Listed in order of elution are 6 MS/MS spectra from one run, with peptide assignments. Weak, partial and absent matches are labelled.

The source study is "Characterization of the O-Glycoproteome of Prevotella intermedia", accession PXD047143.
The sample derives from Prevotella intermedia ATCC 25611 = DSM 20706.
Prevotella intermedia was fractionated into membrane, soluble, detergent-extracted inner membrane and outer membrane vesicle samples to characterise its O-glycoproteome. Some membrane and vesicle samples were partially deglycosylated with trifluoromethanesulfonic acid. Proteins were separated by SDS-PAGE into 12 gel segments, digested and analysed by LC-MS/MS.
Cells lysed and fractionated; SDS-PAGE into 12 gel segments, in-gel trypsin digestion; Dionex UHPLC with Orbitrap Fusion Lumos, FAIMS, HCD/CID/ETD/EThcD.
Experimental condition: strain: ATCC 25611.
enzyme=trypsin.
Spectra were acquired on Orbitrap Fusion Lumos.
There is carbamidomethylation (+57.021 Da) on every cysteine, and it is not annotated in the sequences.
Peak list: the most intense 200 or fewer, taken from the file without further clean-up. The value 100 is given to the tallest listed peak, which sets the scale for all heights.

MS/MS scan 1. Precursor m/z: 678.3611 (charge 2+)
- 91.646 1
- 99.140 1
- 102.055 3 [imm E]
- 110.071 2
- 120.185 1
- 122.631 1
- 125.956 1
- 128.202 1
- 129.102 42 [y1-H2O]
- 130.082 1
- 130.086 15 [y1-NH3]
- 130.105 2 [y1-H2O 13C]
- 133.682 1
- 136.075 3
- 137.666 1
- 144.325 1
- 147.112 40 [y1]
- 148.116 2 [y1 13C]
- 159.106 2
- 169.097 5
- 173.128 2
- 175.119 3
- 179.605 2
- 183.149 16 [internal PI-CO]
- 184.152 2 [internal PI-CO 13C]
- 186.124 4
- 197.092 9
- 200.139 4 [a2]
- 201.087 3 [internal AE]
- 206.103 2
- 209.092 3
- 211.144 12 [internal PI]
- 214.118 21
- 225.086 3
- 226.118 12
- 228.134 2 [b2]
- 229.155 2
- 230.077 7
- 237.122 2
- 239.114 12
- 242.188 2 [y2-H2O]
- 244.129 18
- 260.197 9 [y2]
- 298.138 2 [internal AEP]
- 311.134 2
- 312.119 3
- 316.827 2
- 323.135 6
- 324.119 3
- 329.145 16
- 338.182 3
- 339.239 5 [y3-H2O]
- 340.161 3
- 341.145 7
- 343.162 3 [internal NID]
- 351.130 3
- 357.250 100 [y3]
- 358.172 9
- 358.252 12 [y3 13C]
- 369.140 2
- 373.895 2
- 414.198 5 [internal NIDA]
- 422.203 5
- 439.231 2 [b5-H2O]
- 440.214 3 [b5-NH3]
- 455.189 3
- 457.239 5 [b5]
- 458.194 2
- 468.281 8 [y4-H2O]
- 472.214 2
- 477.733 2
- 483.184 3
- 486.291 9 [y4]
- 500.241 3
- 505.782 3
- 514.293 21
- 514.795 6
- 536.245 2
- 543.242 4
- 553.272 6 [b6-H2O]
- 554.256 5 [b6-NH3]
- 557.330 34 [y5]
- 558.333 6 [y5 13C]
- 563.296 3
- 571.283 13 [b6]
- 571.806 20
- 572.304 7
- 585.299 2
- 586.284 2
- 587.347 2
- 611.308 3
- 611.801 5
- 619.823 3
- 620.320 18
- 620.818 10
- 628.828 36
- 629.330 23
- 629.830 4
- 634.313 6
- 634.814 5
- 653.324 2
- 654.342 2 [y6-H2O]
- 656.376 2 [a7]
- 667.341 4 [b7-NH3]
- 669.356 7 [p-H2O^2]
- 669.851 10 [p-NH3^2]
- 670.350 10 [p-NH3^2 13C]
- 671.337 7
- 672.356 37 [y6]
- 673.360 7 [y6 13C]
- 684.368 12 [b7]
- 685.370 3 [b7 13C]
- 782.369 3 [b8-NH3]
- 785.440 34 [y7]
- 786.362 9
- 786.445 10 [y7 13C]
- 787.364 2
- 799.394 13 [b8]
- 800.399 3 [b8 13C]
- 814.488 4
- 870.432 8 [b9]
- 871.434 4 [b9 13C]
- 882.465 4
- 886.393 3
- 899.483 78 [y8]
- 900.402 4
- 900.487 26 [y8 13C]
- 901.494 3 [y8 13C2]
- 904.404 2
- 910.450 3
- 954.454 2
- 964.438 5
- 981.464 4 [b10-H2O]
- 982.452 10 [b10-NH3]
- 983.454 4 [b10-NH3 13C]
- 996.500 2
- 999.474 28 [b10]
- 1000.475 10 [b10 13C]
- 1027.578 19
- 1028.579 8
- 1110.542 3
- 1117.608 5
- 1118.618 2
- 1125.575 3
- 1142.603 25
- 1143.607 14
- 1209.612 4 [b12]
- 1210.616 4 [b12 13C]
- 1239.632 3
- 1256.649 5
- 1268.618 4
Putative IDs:
1) INATGNIDAEPIK, probability 0.60
2) INATGNIDAEIPK, probability 0.15

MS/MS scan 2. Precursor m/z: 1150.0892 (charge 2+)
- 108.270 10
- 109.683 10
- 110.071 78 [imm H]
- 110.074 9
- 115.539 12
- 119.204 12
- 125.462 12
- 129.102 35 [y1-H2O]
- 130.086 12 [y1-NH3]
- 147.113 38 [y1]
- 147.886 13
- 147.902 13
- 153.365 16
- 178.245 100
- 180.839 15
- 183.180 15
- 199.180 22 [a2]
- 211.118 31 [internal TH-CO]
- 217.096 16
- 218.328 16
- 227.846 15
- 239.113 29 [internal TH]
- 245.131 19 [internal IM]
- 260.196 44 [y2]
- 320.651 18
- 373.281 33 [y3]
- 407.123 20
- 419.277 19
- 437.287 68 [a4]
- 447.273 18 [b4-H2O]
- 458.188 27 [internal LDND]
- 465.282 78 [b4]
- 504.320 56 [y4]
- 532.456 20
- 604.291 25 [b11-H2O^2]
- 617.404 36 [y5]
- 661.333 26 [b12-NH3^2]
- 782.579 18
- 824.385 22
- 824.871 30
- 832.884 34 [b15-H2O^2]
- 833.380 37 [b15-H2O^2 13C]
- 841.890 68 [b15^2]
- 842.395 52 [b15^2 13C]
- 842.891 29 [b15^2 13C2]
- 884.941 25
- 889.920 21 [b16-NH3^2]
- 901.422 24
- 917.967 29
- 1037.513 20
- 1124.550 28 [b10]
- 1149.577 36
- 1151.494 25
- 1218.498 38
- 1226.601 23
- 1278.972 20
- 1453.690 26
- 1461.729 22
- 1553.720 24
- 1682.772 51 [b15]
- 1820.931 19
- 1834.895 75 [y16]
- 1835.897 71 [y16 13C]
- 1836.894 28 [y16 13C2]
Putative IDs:
1) IITHP[Oxidation]NFNGNTLDNDIMLIK, probability 0.35

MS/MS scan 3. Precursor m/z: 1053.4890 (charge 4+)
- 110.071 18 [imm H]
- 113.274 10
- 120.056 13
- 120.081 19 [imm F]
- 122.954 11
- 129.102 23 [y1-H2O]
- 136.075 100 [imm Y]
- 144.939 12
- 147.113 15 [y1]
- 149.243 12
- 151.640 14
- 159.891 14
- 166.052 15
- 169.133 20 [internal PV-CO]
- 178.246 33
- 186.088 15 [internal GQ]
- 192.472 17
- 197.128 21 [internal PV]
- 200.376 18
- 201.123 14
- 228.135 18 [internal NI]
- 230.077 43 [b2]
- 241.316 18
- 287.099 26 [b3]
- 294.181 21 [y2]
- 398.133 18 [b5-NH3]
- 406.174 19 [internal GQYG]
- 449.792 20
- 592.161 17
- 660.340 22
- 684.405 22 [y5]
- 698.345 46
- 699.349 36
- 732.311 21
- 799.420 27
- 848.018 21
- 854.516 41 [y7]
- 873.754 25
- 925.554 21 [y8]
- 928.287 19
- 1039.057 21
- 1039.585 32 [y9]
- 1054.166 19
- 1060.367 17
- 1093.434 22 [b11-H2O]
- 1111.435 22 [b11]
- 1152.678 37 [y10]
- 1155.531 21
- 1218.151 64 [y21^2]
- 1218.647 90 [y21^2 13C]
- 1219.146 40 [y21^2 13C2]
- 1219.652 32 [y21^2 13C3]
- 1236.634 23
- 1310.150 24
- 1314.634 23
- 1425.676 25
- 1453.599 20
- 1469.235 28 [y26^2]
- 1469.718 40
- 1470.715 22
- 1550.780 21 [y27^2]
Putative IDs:
1) NDGAGQYGYNAYSN[Deamidated]GDQPVYNIHNSMVQLNAGIVYKFK, probability 0.80

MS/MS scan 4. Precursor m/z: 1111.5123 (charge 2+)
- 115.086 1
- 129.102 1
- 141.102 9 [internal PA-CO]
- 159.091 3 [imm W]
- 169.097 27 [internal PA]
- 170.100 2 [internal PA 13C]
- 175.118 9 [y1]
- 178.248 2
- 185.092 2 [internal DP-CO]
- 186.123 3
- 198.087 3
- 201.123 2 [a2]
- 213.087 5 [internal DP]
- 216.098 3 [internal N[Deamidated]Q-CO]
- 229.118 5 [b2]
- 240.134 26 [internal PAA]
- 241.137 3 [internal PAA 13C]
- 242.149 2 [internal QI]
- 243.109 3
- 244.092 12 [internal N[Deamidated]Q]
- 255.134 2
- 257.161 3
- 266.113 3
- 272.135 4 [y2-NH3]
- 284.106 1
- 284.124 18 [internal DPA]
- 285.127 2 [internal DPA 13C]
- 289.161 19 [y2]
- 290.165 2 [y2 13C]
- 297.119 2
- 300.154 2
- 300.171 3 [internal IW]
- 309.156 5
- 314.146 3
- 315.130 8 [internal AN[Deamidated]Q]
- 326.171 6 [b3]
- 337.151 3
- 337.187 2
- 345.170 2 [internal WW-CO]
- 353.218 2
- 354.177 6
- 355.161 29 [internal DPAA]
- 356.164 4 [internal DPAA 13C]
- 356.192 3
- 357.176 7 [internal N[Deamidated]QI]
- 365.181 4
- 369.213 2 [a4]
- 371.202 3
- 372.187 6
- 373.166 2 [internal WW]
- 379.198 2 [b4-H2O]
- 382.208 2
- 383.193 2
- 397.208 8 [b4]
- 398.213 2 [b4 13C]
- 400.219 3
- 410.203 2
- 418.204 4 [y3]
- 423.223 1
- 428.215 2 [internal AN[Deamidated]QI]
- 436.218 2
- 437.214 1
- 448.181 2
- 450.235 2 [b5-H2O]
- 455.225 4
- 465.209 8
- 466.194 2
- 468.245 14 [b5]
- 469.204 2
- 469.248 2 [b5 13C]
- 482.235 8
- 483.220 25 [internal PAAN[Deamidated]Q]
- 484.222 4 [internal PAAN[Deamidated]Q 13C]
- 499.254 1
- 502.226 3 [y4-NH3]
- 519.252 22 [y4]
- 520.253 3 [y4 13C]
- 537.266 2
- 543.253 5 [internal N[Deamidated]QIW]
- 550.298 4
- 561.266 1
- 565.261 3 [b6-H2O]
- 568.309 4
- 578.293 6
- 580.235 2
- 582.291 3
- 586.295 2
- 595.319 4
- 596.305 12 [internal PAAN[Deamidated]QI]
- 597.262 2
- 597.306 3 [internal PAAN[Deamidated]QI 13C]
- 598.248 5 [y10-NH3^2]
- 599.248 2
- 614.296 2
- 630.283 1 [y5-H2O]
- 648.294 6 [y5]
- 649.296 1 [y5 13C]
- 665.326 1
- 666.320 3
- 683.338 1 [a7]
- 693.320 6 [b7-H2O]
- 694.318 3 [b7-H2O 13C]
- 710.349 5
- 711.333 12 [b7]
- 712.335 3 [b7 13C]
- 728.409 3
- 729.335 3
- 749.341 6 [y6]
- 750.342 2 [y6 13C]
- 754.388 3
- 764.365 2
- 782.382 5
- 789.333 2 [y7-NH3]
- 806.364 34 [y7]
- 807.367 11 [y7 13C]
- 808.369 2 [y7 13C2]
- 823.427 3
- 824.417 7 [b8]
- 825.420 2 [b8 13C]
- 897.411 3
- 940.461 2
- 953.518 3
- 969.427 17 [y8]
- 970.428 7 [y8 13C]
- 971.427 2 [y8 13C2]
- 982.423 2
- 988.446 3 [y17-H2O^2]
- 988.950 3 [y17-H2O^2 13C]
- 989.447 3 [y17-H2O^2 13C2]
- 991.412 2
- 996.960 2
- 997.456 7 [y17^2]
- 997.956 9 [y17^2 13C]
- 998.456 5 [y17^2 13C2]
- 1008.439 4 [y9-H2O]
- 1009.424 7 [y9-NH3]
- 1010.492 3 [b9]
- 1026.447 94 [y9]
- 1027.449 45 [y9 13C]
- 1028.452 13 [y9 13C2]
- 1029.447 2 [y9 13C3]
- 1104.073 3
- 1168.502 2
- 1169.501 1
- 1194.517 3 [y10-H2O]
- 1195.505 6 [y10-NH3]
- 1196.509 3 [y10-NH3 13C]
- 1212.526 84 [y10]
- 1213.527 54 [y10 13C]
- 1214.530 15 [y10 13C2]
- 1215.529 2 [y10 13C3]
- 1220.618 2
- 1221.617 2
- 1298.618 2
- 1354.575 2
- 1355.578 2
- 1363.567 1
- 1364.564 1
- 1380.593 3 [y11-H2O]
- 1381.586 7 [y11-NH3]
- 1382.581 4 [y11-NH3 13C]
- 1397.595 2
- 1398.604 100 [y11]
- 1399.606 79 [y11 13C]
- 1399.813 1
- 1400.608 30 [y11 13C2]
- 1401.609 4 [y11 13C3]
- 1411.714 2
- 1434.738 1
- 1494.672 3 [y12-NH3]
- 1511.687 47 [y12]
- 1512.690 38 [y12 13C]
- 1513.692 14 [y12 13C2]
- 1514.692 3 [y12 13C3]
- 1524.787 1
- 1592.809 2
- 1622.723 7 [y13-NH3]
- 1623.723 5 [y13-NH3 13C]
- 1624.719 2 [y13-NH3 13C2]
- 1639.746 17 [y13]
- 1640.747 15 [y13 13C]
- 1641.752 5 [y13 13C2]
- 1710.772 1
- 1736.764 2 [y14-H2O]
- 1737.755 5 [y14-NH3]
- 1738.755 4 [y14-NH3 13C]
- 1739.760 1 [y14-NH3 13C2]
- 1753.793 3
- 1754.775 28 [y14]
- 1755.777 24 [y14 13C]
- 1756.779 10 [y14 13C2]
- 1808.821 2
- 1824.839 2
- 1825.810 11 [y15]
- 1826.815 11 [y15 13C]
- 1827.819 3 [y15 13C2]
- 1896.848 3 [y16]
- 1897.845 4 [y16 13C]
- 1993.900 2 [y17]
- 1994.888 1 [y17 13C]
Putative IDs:
1) IDPAAN[Deamidated]QIWWGYGTETENR, probability 0.90
2) IDPAANQ[Deamidated]IWWGYGTETENR, probability 0.10

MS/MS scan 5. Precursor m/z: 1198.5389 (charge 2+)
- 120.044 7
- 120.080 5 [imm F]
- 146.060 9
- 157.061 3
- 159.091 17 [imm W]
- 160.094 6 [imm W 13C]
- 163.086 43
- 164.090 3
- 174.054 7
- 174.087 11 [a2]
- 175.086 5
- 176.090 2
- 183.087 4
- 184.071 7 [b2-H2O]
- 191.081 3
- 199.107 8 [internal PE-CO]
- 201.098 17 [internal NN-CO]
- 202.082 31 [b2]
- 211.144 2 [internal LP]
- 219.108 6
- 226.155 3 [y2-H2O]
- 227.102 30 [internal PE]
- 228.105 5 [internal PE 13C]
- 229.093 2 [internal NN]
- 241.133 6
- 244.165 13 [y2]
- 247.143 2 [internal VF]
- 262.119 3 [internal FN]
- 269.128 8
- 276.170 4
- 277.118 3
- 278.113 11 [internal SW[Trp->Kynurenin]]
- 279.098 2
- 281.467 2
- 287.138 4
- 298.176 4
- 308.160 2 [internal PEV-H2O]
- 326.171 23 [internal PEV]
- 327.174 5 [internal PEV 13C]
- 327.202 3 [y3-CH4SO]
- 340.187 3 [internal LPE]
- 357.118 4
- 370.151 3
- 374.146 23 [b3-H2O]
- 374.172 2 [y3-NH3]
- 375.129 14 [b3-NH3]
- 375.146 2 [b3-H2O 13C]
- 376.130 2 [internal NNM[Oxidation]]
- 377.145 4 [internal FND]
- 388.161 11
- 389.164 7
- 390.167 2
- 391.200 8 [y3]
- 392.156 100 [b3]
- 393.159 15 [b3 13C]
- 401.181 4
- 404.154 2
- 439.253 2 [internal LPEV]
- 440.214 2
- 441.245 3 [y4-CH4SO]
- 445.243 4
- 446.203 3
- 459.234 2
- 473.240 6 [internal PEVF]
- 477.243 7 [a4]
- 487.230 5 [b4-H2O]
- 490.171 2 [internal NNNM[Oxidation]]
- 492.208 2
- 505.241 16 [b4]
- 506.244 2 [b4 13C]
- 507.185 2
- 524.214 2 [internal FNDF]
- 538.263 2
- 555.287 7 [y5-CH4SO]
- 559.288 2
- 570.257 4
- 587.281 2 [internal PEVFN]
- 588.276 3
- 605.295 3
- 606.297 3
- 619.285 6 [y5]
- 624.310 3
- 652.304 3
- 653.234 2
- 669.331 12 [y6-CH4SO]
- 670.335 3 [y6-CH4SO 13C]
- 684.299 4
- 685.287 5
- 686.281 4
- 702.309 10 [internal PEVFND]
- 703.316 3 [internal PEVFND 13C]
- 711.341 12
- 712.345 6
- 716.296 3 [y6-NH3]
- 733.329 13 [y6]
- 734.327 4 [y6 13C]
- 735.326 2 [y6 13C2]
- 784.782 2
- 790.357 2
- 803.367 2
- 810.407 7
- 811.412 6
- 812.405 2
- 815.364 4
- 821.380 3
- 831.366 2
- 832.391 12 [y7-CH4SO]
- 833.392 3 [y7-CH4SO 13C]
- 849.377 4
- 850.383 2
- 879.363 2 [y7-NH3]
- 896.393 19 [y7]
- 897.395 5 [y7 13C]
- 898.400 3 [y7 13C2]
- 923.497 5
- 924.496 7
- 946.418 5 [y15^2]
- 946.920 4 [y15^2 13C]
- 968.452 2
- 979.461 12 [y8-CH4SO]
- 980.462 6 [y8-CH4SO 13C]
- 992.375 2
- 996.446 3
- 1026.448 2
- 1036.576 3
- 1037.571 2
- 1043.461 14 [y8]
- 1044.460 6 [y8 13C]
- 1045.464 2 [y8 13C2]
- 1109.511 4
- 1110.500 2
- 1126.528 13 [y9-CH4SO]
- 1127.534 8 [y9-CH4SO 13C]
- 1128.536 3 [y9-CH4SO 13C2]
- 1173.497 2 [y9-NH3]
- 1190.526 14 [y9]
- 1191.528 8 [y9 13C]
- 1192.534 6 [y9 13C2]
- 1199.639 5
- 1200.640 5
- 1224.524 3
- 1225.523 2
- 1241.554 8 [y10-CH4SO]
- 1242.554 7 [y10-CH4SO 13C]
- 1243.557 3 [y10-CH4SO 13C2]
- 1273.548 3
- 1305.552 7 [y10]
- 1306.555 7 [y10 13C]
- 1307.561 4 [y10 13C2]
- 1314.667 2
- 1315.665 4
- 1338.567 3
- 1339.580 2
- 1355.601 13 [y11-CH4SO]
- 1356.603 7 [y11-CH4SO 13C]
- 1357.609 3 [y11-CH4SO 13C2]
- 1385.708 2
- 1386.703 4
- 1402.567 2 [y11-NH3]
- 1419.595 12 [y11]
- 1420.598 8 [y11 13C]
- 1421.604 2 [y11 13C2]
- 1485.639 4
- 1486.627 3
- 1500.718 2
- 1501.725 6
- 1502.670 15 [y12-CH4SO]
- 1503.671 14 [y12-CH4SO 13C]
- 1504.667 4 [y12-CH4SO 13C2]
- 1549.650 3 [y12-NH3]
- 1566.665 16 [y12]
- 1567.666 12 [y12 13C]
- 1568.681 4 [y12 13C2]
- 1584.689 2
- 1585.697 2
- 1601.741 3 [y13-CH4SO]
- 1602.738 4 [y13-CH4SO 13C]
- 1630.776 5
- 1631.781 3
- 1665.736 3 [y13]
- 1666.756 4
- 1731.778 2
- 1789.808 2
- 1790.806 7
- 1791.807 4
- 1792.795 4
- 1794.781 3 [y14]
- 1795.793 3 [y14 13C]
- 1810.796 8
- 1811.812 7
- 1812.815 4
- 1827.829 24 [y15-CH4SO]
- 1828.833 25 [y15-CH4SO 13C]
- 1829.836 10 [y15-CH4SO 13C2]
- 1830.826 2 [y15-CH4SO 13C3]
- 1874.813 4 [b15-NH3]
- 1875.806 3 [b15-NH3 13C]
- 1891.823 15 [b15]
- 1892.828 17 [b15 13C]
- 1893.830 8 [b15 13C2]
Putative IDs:
1) NSW[Trp->Kynurenin]LPEVFNDFFYNNNM[Oxidation]PK, probability 0.90

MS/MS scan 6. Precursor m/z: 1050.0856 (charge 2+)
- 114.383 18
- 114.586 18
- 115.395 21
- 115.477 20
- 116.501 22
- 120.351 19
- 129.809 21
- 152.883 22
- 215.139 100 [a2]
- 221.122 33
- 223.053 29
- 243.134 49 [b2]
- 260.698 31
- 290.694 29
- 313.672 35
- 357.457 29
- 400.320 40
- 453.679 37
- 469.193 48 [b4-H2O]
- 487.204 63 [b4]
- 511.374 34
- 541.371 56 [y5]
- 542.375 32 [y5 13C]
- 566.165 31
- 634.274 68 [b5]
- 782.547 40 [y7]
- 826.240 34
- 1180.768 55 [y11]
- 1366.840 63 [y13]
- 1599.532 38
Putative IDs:
1) [Acetyl]-TVEDFVDAGIEVLKPIIAK, probability 0.35